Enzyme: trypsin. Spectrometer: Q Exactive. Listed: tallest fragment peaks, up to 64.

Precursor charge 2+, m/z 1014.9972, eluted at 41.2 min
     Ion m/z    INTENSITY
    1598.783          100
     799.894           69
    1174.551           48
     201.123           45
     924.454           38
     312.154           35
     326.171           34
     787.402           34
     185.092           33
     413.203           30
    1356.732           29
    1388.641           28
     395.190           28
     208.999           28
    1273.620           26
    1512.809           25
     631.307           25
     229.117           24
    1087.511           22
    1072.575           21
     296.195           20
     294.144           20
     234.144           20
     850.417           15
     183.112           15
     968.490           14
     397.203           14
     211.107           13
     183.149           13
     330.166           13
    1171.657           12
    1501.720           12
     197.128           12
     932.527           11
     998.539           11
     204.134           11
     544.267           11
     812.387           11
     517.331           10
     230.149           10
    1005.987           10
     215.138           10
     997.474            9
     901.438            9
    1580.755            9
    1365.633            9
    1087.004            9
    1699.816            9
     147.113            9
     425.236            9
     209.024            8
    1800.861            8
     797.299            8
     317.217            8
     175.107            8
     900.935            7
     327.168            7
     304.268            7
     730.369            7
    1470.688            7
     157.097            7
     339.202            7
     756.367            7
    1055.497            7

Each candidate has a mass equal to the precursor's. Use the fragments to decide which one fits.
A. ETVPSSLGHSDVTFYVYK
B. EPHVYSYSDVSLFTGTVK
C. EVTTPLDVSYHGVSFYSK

C, namely EVTTPLDVSYHGVSFYSK. b and y ions that find a matching peak: 4 for A, 1 for B and 22 for C.

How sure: 0.99
Fragment assignments: y14 (1598.783), y14(2+) (799.894), y10 (1174.551), a2 (201.123), y8 (924.454), b3-H2O (312.154), int. PLD (326.171), y7 (787.402), b4-H2O (413.203), y12 (1388.641), y11 (1273.620), y5 (631.307), b2 (229.117), y9 (1087.511), y2 (234.144), y15(2+) (850.417), y3 (397.203), b2-H2O (211.107), b3 (330.166), y13 (1501.720), y4 (544.267), prec-H2O(2+) (1005.987), y16(2+) M+1 (901.438), y14-H2O (1580.755), y15 (1699.816), y1 (147.113), int. PLDV (425.236), y16 (1800.861), y16(2+) (900.935), y6 (730.369), int. GV (157.097), b7 (756.367)